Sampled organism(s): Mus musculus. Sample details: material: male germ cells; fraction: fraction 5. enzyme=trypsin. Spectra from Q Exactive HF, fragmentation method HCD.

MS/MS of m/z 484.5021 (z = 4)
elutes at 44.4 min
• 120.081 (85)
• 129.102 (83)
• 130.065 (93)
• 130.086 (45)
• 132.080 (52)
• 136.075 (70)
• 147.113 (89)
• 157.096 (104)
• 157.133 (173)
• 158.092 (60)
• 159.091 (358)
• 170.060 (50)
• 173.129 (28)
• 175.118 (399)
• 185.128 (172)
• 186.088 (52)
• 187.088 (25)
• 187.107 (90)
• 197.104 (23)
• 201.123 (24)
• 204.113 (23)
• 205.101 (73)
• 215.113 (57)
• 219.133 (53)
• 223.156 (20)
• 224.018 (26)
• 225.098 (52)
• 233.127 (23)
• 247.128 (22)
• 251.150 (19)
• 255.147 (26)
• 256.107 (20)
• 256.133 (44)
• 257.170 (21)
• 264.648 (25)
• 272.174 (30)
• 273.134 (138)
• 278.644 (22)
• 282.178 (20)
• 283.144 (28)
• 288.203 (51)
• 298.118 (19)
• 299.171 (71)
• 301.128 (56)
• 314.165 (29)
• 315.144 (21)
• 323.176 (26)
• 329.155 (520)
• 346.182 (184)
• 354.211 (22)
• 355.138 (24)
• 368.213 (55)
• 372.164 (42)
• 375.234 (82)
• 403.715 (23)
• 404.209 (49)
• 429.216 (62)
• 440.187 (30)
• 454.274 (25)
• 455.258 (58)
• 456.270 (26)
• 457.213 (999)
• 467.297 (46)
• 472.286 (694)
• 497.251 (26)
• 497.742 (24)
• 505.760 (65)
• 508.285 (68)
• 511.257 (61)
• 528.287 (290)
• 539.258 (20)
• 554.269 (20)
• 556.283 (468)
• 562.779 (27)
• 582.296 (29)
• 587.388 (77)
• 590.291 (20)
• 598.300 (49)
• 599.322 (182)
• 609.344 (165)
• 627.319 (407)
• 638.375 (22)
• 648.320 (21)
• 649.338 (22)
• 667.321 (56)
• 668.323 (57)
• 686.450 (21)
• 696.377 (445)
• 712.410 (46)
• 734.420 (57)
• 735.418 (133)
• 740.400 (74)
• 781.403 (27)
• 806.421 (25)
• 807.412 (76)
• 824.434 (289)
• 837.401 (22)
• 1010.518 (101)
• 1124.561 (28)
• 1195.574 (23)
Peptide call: RGDQVALANWQSHPSLR 99%
Formula: C83H131N29O25; Monoisotopic mass: 1933.9871 Da; Mass error: -4.0 ppm; Backbone bonds with an ion: 14 of 16; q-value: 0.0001; Protein match: Translation initiation factor eIF2B subunit delta (Eif2b4, Q61749); Protein positions: 468-484; Residues whose order the peaks leave open: R1-D3
Ion assignments:
b4: 457.213
y4: 472.286
b3: 329.155
b5: 556.283
y6: 696.377
b6: 627.319
y1: 175.118
W immonium: 159.091
a5: 528.287
y7: 824.434
a6: 599.322
int AL-CO: 157.133
int AL: 185.128
y5: 609.344
int NW-CO: 273.134
y8: 1010.518
y3: 375.234
y7-NH3: 807.412
b7: 740.400
int QVA: 299.171
y8^2: 505.760
a4: 429.216
y1-NH3: 158.092
y4-NH3: 455.258
int NW: 301.128
int AN: 186.088
int SH: 225.098
y2: 288.203
y7-NH3^2: 404.209
y10^2: 598.300
a7: 712.410
int ANW: 372.164
b4-NH3: 440.187
b6^2: 314.165
int SL-CO: 173.129
y9: 1124.561
y9^2: 562.779
y8-NH3^2: 497.251
y7-H2O: 806.421
y4-H2O: 454.274
int SL: 201.123
b2-NH3: 197.104
y7-H2O^2: 403.715
b5^2: 278.644
int WQ: 315.144
b5-NH3: 539.258
y9-NH3^2: 554.269